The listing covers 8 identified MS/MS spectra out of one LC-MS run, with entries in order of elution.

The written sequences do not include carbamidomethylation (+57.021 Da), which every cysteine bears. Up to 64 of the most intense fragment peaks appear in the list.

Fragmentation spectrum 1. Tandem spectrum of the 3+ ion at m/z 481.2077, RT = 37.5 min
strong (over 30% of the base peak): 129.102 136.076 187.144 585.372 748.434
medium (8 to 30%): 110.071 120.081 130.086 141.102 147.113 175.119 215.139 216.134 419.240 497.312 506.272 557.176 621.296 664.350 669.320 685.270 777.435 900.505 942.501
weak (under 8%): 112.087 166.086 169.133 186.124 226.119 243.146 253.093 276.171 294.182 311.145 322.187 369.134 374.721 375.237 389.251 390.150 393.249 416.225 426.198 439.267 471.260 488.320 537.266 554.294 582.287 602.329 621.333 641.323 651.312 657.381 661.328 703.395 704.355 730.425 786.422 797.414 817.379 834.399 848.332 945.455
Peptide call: DHHDTGGTDSPFR [0.90]
Calculated monoisotopic mass: 1440.6018 Da; Precursor mass error: -0.4 ppm; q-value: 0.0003
Labelled peaks: immonium H (110.071); y_4 (506.272); immonium F (120.081); y_1 (175.119); y_3 (419.240); y_5 (621.296); b_2 (253.093); immonium R-NH3 (112.087); y_2 (322.187); b_3 (390.150)

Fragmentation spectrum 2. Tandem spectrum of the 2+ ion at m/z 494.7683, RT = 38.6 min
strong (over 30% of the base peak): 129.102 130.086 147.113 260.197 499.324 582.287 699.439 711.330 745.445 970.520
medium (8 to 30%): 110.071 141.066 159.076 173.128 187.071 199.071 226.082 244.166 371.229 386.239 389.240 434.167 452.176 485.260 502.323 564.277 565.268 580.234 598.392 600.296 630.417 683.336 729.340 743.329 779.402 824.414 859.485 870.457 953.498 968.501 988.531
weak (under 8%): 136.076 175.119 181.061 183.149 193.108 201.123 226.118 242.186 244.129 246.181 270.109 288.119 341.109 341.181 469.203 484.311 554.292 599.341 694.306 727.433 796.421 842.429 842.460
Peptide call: ENDKLEIK [0.99]
Calculated monoisotopic mass: 987.5237 Da; Precursor mass error: -1.6 ppm; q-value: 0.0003
Labelled peaks: y_1-H2O (129.102); y_1 (147.113); y_1-NH3 (130.086); b_6-H2O (711.330); y_2 (260.197); y_6 (745.445); b_5-H2O (582.287); y_4 (502.323); b_6 (729.340); y_7 (859.485); precursor (988.531); y_5 (630.417); y_3-H2O (371.229); b_5 (600.296); b_2-H2O (226.082); b_7-H2O (824.414); y_3 (389.240); y_2-H2O (242.186); y_7-NH3 (842.460); b_4-H2O (469.203); b_7 (842.429); b_3-H2O (341.109); internal DK (244.129); y_4-H2O (484.311); y_6-H2O (727.433)

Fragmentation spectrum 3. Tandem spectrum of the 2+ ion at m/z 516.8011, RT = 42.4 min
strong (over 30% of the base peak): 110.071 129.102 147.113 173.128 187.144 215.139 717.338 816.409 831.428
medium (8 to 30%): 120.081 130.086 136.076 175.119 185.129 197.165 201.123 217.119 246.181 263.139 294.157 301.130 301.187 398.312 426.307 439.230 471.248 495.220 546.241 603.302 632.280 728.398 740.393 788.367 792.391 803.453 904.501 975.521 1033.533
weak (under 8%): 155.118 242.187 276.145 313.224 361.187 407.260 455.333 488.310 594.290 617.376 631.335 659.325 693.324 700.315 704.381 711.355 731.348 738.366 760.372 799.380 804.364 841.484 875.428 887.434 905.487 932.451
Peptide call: KTVVDLTEK [0.90]
Calculated monoisotopic mass: 1031.5863 Da; Precursor mass error: +1.3 ppm; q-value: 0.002
Labelled peaks: y_1-H2O (129.102); y_1 (147.113); y_1-NH3 (130.086); y_8 (904.501); y_7 (803.453); y_5-H2O²⁺ (294.157); y_6 (704.381)

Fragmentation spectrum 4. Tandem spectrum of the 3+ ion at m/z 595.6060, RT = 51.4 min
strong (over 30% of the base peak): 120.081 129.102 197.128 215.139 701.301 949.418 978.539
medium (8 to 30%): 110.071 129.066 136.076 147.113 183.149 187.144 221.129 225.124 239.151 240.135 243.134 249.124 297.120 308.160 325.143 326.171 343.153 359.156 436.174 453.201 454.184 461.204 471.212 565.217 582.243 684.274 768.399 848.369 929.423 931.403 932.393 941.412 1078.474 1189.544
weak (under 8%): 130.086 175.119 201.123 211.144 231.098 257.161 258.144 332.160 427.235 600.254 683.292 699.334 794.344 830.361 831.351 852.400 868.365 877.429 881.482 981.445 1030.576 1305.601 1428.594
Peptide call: GSIVGEMDKNDFEESK [0.90]
Calculated monoisotopic mass: 1783.7934 Da; Precursor mass error: +1.5 ppm; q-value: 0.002
Labelled peaks: immonium F (120.081); y_1-H2O (129.102); b_3-H2O (240.135); y_1 (147.113); y_12 (1428.594); y_1-NH3 (130.086); y_7 (868.365); b_3 (258.144)

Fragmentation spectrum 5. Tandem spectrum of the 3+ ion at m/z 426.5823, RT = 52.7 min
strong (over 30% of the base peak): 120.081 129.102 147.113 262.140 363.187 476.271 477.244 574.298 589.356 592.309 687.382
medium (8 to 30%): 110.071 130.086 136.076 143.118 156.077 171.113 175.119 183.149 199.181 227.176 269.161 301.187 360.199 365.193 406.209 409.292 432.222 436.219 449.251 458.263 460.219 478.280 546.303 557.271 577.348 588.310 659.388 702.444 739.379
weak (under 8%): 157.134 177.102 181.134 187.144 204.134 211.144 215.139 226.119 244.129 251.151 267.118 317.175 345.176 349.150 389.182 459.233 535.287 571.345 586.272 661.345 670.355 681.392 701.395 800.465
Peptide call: IHNIVLEVGQR [0.90]
Calculated monoisotopic mass: 1276.7252 Da; Precursor mass error: -0.1 ppm; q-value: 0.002
Labelled peaks: immonium H (110.071); y_3 (360.199); y_1 (175.119); b_3 (365.193); y_5 (588.310); b_4 (478.280); b_5 (577.348); y_6 (701.395); b_2 (251.151); y_7 (800.465)

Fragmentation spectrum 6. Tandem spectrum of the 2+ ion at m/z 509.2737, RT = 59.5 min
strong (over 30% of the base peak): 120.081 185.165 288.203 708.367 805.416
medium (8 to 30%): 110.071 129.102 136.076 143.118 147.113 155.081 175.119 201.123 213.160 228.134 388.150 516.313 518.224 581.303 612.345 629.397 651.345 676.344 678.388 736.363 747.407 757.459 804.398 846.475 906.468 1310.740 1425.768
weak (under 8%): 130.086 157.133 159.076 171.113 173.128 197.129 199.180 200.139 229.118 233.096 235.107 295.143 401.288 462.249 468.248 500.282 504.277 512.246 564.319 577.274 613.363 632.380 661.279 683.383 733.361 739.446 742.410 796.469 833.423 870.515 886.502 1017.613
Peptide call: MEQLDLLR [0.99]
Calculated monoisotopic mass: 1016.5325 Da; Precursor mass error: +0.4 ppm; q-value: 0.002
Labelled peaks: y_2 (288.203); y_1 (175.119); y_6 (757.459); y_5 (629.397); y_4 (516.313); a_2 (233.096); y_7 (886.502); y_3 (401.288); y_6-H2O (739.446)

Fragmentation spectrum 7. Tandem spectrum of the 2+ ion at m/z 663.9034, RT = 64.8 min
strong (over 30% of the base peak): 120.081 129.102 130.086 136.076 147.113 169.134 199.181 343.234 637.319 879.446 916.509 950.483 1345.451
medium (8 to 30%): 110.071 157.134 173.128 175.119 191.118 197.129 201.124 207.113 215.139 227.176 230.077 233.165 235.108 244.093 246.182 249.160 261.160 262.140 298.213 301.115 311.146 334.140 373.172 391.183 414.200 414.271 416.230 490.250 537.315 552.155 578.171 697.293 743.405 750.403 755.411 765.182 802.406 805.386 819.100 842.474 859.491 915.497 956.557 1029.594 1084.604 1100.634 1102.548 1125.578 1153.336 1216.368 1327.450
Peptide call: IIAIGGGSVIDIAK [0.90]
Calculated monoisotopic mass: 1325.7919 Da; Precursor mass error: +0.3 ppm; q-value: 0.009
Labelled peaks: y_1 (147.113); y_10 (916.509); y_1-H2O (129.102); a_2 (199.181); y_1-NH3 (130.086); y_12 (1100.634); b_2 (227.176); b_3 (298.213); y_11 (1029.594); y_2-NH3 (201.124); y_9 (859.491)
Looks chimeric with: GGDFAEIFVEDK [z=2] - b_3 (230.077); y_2 (262.140); y_3 (391.183); y_4 (490.250); y_5 (637.319); y_6 (750.403); y_7 (879.446); y_8 (950.483)

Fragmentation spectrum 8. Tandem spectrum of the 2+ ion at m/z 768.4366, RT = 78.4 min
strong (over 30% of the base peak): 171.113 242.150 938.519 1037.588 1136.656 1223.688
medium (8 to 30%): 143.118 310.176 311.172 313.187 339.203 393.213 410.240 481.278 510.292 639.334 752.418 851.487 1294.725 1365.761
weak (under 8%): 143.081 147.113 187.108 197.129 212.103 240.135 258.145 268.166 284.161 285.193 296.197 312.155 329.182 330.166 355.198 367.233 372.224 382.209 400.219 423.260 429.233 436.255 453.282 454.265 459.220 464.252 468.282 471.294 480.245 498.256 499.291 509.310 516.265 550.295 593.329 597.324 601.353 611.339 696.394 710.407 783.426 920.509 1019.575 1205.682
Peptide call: GLAASVVSVLESIYK [0.99]
Calculated monoisotopic mass: 1534.8607 Da; Precursor mass error: -1.3 ppm; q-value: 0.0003
Labelled peaks: y_9 (1037.588); y_8 (938.519); y_11 (1223.688); b_3 (242.150); y_10 (1136.656); b_2 (171.113); y_6 (752.418); y_4 (510.292); y_12 (1294.725); a_2 (143.118); y_7 (851.487); y_5 (639.334); y_2 (310.176); y_13 (1365.761); b_6-H2O (481.278); b_4 (313.187); b_5 (400.219); y_3 (423.260); internal AASV (329.182); a_4 (285.193); internal ASV-H2O (240.135); b_5-H2O (382.209); internal SVLE (429.233); a_5 (372.224); b_6 (499.291); y_9-H2O (1019.575); internal SV (187.108); a_6 (471.294); y_1 (147.113); internal LES-H2O (312.155); internal LES (330.166); internal ASV (258.145); y_11-H2O (1205.682); y_8-H2O (920.509); internal AA (143.081)

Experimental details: The protease here was trypsin. Tandem mass spectra were obtained on Orbitrap Exploris 480.